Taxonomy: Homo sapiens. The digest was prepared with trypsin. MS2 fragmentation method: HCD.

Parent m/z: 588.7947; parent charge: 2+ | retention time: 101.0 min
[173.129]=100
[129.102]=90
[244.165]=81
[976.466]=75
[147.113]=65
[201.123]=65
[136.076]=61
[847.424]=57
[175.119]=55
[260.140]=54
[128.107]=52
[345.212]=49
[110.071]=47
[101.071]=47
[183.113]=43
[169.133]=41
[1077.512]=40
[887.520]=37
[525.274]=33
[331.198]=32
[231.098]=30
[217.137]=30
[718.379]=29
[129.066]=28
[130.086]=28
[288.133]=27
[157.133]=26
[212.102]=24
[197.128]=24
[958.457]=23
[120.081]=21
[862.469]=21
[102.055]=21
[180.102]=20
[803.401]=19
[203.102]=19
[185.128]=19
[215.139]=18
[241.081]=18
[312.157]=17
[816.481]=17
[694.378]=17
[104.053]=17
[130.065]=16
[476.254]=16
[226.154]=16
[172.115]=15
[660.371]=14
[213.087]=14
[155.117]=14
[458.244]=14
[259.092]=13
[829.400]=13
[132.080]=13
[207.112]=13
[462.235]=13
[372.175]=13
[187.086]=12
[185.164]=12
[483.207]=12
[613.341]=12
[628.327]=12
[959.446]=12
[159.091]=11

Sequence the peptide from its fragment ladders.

The neutral mass calculated from the precursor m/z 588.7947 and charge 2+ is 1175.575 Da.

y ladder as read from the C-terminus, with water plus a proton (19.018) as the base:
y1 147.113: +128.095 = K
y2 244.165: +97.052 = P
y3 345.212: +101.047 = T
y4 476.254: +131.042 = M
y6 718.379: +242.125 = maybe E + L/I, or K + N; order not shown
y7 847.424: +129.045 = E
y8 976.466: +129.042 = E
y9 1077.512: +101.046 = T
Going from the last y ion to the whole peptide (MH+): 99.07 = V

From these steps alone: VTEE<242.125>MTPK.

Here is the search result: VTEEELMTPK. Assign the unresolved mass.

242.125 Da is EL, whose residues add up to 242.127.
Whole peptide: calculated 1175.574 Da, measured 1175.575.

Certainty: confident
Peak labels: [(102.055, "imm(E)"), (104.053, "imm(M)"), (129.102, "y1-H2O"), (130.086, "y1-NH3"), (147.113, "y1"), (173.129, "a2"), (183.113, "b2-H2O"), (201.123, "b2"), (226.154, "y2-H2O"), (244.165, "y2"), (312.157, "b3-H2O"), (345.212, "y3"), (372.175, "internal EEL"), (458.244, "y4-H2O"), (476.254, "y4"), (718.379, "y6"), (847.424, "y7"), (958.457, "y8-H2O"), (959.446, "y8-NH3"), (976.466, "y8"), (1077.512, "y9")]